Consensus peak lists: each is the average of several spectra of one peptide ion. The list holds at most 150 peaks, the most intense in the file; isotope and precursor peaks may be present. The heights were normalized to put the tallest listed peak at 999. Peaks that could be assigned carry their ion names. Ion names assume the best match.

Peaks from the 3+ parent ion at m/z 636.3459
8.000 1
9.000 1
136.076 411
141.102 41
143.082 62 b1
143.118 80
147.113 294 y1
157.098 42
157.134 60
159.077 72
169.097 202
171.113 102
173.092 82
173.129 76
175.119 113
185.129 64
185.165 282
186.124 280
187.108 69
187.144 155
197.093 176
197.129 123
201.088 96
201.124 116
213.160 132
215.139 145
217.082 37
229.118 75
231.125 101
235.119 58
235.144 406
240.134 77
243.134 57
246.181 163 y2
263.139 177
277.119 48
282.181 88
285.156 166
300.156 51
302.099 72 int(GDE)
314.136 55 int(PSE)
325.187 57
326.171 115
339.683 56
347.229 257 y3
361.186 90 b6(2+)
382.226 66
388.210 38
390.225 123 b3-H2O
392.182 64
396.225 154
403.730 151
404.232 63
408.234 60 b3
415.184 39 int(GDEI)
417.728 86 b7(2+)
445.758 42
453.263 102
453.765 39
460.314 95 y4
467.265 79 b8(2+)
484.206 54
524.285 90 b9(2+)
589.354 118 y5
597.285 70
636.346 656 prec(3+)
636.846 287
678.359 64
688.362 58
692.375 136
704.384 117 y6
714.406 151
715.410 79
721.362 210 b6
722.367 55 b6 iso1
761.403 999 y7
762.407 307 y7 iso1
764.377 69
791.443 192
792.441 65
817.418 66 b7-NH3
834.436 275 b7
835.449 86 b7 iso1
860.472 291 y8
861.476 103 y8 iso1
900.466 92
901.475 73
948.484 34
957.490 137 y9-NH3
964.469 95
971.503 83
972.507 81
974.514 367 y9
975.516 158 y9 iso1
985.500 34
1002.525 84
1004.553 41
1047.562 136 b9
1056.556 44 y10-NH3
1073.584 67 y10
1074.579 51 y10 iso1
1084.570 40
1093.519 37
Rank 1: [+43.0058]-VKHPSEIVNVGDEITVK
Match confidence: tentative, 50%
Other contenders: VK[+43.0058]HPSEIVNVGDEITVK, tentative, 45%
Protein's organism: Escherichia coli

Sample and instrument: The specimen is from Escherichia coli. Acquired with HCD fragmentation.